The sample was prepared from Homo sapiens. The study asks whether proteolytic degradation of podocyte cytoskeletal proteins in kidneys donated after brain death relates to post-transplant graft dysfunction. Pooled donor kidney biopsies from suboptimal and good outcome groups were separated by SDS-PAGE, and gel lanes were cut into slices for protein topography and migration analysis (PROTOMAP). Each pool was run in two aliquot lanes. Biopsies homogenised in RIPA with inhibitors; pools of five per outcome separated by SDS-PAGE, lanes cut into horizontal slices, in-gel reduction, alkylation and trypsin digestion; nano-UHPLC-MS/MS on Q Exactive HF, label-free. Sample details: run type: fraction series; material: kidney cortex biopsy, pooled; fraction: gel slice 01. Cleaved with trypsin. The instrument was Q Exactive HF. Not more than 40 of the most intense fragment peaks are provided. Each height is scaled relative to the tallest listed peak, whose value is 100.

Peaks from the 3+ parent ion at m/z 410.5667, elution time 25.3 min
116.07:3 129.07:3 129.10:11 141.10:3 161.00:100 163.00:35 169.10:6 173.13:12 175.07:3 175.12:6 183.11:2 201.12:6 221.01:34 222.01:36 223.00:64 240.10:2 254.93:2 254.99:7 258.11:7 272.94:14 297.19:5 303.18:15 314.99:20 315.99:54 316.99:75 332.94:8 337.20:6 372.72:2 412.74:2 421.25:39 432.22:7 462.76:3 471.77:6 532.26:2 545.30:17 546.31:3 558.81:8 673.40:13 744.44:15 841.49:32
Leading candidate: ISSTPAKLEQR, probability 99%
PTMs: none
Elemental formula: C52H92N16O18
Monoisotopic mass: 1228.6776 Da
Mass error: +0.6 ppm
Share of listed intensity explained: 29%
Precursor neutral mass: 1228.678 Da
Assignments:
173.13: a(2)
175.12: y(1)
183.11: b(2)-H2O
201.12: b(2)
297.19: int(PAK)
303.18: y(2)
337.20: y(5)++
372.72: y(6)++
412.74: y(7)-NH3++
421.25: y(7)++
432.22: y(3)
462.76: y(8)-H2O++
471.77: y(8)++
545.30: y(4)
558.81: y(10)++
673.40: y(5)
744.44: y(6)
841.49: y(7)